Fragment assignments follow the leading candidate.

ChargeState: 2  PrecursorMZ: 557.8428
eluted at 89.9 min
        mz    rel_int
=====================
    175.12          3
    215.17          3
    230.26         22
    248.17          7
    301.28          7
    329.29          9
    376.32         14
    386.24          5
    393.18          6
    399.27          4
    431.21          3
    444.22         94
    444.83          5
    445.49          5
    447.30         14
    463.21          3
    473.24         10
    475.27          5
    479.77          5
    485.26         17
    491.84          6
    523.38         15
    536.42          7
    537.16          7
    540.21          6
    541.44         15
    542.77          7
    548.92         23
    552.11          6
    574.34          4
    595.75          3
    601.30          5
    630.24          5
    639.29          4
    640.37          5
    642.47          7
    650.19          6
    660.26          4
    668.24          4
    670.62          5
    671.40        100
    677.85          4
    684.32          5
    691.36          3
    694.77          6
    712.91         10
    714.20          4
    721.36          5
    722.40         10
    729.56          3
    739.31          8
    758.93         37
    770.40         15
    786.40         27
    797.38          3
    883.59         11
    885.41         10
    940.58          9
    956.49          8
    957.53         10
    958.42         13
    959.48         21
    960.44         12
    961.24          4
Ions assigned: 175.12 = y1 | 215.17 = y2-NH3 | 301.28 = a1 | 329.29 = b1 | 386.24 = b2 | 444.22 = y4 | 485.26 = b3 | 548.92 = precursor-H2O²⁺ | 671.40 = b5 | 729.56 = y7 | 770.40 = b6 | 786.40 = y8 | 883.59 = b7 | 940.58 = b8
Candidate: (tmt)-VGVADVLGR, 99%
Elemental formula: C46[13C]4H88N13[15N]O14
Bonds covered: 7 of 8
Precursor neutral mass: 1113.671 Da

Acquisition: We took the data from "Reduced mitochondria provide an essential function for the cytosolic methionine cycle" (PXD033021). Material from Paratrimastix pyriformis was analysed. The sample: material: cells; tmt channels: differential centrifugation subcellular fractions (LOPIT). Enzyme: trypsin. MS/MS on Orbitrap Fusion, fragmentation by CID. Low-resolution MS/MS; allow 0.5 m/z on fragment masses.